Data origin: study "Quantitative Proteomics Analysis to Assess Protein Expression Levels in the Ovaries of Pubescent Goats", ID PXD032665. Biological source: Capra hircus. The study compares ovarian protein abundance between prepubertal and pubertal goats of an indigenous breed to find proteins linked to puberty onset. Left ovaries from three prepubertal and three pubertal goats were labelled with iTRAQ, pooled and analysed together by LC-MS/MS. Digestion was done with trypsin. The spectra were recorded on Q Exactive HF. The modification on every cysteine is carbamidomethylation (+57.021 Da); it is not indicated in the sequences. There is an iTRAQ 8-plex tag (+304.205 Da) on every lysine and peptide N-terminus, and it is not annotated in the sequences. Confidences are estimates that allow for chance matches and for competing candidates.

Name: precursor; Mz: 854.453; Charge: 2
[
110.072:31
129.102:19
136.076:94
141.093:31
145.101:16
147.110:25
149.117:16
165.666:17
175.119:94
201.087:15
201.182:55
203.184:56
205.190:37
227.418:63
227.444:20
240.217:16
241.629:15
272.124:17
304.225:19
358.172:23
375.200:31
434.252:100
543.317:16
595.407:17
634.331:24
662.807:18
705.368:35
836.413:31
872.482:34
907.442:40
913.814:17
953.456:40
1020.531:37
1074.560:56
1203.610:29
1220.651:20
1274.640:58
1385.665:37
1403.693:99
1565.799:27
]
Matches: {"EAEAMALLAEAER": "probable, 90%"}
Elemental formula: C65[13C]7H122N19[15N]O25S
Theoretical neutral mass: 1706.8816 Da
Intensity explained: 43%
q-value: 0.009
Order not shown by the fragments: L8-E10, A11-E12
Annotated peaks: 434.25 [b_1], 175.12 [y_1], 1274.64 [y_12], 1074.56 [y_10], 907.44 [b_6], 1020.53 [b_7], 705.37 [b_4], 872.48 [y_8], 375.20 [y_3], 836.41 [b_5], 1203.61 [y_11], 634.33 [b_3], 358.17 [y_3-NH3], 272.12 [int(AEA)], 201.09 [int(AE)]